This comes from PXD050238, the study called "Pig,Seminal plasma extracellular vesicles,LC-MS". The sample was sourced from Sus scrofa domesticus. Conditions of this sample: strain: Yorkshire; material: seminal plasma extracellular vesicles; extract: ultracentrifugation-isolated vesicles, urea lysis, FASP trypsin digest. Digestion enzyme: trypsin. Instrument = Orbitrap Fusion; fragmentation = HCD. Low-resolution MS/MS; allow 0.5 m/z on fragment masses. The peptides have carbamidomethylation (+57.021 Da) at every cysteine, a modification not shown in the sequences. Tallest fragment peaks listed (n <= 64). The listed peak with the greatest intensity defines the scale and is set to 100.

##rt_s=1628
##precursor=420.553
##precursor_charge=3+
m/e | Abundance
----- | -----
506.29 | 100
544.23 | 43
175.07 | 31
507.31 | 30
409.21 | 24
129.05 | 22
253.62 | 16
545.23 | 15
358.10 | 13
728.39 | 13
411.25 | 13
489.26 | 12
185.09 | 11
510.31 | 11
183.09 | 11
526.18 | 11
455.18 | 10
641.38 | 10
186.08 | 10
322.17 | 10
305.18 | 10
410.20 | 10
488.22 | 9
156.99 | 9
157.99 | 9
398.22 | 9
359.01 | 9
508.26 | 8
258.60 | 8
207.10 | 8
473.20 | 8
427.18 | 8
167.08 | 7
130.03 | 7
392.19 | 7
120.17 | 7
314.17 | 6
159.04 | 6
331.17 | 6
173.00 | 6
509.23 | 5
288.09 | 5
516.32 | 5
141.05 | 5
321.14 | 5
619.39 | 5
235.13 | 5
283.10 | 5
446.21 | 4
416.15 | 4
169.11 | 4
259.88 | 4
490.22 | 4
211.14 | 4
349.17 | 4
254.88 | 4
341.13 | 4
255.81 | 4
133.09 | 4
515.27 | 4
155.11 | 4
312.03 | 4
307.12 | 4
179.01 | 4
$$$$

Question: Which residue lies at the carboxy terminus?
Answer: Residue: arginine (R).

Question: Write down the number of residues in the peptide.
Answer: Length: 12 residues.

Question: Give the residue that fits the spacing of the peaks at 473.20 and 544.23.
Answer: Delta = 71.03; match: alanine (A) (residue mass 71.04).

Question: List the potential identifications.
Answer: GKGDDAPLPSFR [very high, 99%]

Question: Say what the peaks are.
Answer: 120.17: imm(F) | 169.11: b2-NH3 | 175.07: y1 | 253.62: y4^2+ | 305.18: y2-NH3 | 321.14: b7^2+ | 322.17: y2 | 341.13: b4-NH3 | 358.10: b4 | 392.19: y3-NH3 | 409.21: y3 | 410.20: y3 isotope | 455.18: b5-H2O | 473.20: b5 | 488.22: y4-H2O | 489.26: y4-NH3 | 490.22: y4-NH3 isotope | 506.29: y4 | 507.31: y4 isotope | 526.18: b6-H2O | 544.23: b6 | 545.23: b6 isotope | 619.39: y5 | 641.38: b7

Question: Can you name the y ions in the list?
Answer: y1, y2, y3, y4 and y5.

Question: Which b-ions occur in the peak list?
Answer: b4, b5, b6 and b7.